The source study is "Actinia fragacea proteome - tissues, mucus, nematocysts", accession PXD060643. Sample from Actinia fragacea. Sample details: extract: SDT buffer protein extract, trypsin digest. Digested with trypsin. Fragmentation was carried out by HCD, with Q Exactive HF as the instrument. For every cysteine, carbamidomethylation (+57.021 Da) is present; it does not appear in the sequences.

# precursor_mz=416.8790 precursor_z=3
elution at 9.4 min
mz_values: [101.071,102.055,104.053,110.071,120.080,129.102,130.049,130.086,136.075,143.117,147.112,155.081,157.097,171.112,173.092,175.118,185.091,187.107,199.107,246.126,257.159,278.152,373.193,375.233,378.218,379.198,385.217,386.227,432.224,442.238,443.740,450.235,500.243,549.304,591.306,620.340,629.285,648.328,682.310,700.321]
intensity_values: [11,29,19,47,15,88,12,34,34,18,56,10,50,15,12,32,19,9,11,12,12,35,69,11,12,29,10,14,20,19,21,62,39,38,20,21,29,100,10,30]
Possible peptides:
* KQQDEAVATMK [confident]
Modified residues: none
Chemical formula: C51H89N15O19S
Mass error: -2.3 ppm
Bond coverage: 9 of 10
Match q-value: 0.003
Order not fixed by the main ion series: K1-Q2
What each peak is:
m/z 101.071: imm Q
m/z 102.055: imm E
m/z 104.053: imm M
m/z 120.080: b(2)-H2O++
m/z 129.102: y(1)-H2O
m/z 130.086: y(1)-NH3
m/z 143.117: internal AV-CO
m/z 147.112: y(1)
m/z 155.081: internal AT-H2O
m/z 171.112: internal AV
m/z 173.092: internal AT
m/z 257.159: b(2)
m/z 278.152: y(2)
m/z 379.198: y(3)
m/z 385.217: b(3)
m/z 432.224: y(4)-H2O
m/z 450.235: y(4)
m/z 500.243: b(4)
m/z 549.304: y(5)
m/z 620.340: y(6)
m/z 629.285: b(5)
m/z 682.310: b(6)-H2O
m/z 700.321: b(6)